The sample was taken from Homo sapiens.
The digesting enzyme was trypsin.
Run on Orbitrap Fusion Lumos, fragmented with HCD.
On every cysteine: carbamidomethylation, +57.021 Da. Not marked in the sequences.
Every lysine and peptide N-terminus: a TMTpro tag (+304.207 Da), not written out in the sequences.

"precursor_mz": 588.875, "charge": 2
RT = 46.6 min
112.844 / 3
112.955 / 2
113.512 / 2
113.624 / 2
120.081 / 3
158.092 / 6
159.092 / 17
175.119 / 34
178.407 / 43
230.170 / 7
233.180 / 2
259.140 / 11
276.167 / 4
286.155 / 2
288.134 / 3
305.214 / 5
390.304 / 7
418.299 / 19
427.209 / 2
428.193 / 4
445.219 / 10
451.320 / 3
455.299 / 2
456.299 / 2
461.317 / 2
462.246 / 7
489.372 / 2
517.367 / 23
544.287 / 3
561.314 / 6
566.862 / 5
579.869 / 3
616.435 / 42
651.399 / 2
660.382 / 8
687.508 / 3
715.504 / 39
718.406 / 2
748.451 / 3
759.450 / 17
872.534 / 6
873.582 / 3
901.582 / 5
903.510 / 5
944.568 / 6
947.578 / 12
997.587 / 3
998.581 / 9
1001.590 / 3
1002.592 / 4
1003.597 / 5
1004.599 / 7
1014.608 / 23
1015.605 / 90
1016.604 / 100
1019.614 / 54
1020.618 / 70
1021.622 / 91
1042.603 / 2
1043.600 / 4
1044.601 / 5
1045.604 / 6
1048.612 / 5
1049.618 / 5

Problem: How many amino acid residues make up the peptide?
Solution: It has 7 residues.

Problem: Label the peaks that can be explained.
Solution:
y1 +R	175.119
y2 +T	276.167
y3 +W	462.246
y4 +V	561.314
y5 +V	660.382
y6 +V	759.450
b1 +L	418.299
b2 +V	517.367
b3 +V	616.435
b4 +V	715.504
b5 +W	901.582
y1-17	158.092
y2-17	259.140
y3-17	445.219
y4-17	544.287
a1	390.304
a2	489.372
a4	687.508
a5	873.582
precursor-18^2	579.869
immonium W	159.092
tag ion	305.214

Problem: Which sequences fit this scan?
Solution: LVVVWTR
P(correct): 99%

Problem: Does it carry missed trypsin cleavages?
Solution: None.

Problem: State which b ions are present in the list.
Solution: b1, b2, b3, b4 and b5.